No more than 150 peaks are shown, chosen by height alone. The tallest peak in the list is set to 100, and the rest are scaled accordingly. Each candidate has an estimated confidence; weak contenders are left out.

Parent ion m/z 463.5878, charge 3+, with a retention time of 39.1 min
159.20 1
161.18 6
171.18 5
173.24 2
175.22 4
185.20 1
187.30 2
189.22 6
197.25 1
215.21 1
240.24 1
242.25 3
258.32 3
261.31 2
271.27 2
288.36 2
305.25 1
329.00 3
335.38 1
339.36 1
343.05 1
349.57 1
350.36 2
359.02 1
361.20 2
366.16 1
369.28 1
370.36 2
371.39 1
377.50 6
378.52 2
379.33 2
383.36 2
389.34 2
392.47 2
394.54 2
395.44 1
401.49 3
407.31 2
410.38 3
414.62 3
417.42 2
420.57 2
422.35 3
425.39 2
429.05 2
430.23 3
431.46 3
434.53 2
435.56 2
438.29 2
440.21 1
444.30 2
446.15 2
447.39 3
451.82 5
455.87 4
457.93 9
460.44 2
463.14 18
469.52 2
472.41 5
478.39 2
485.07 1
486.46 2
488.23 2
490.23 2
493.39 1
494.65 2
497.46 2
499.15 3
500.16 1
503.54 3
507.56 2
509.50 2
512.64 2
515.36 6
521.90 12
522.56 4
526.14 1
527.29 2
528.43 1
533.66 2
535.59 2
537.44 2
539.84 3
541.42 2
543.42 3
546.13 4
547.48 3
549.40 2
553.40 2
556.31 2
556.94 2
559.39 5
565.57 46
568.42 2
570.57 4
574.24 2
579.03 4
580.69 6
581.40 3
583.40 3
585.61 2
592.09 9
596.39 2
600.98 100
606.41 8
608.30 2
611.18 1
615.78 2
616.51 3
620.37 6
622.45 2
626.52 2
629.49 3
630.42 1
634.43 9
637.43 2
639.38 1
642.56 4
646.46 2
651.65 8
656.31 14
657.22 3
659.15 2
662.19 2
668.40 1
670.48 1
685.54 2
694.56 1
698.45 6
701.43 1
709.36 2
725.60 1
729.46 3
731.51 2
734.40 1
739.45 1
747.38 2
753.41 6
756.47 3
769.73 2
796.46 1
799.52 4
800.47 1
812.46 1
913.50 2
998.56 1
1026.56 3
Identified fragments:
175.22,y1 +R
472.41,y4 +AII
698.45,y6 +PE
799.52,y7 +T
478.39,y8^2+ +R
521.90,y9^2+ +S
565.57,y10^2+ +S
600.98,y11^2+ +A
651.65,y12^2+ +T
189.22,b2 +ST
583.40,y5-H2O
592.09,y11-H2O^2+
171.18,b2-H2O
161.18,a2
457.93,precursor-H2O^3+
800.47,y7 iso1
Rank 1: STASSRTPEAIIR
Estimated confidence: 0.99
Mods: none; Formula: C57H101N19O21; Error: -0.3 ppm; Matched intensity: 40%; Cleavages seen: 9 of 12; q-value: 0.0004; From protein: Centrosomal protein of 170 kDa isoform X1 (CEP170, A0A6J0TAS5); Organism: Pogona vitticeps; Neutral mass: 1387.742 Da; Stretches of unproven order: P8-E9, A10-I12

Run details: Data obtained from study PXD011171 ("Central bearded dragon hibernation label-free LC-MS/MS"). Organism: Pogona vitticeps. Protease used: trypsin. Data acquired on Orbitrap Fusion Lumos. Low-resolution MS/MS; allow 0.5 m/z on fragment masses.